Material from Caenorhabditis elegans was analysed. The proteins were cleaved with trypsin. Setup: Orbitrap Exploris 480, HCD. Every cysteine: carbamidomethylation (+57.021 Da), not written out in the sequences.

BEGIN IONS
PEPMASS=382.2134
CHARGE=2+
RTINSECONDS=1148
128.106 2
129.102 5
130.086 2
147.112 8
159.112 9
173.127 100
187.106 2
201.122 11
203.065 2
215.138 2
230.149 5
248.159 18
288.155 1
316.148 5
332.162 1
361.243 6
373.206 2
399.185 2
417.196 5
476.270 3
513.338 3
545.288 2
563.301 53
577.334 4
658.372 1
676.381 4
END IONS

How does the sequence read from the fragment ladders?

The 2+ precursor ion, m/z 382.2134, has neutral mass 762.412 Da.

The y ions, taken from the C-terminus, build up from water plus a proton (19.018):
y1 147.112: +128.094 = K
y2 248.159: +101.047 = T
y3 361.243: +113.084 = L/I
y4 476.270: +115.027 = D
y5 563.301: +87.031 = S
y6 676.381: +113.080 = L/I
From the final y ion to the whole peptide (MH+): 87.04 = S

From the N-terminus, the b series, with one proton (1.007) as its origin:
b2 201.122: +200.115 = a gap that may be L/I + S, or T + V (this step gives no order)
b3 288.155: +87.033 = S

The matching peptide is SISDLTK; 762.412 Da is its calculated mass. The masses do not tell L from I, so that choice is not read from the ladders.

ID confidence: confident
Identified fragments:
mz,ion
129.102,y1-H2O
130.086,y1-NH3
147.112,y1
173.127,a2
201.122,b2
203.065,int. SD
215.138,int. LT
230.149,y2-H2O
248.159,y2
288.155,b3
316.148,int. ISD
361.243,y3
373.206,precursor-H2O++
417.196,int. SDLT
476.270,y4
545.288,y5-H2O
563.301,y5
658.372,y6-H2O
676.381,y6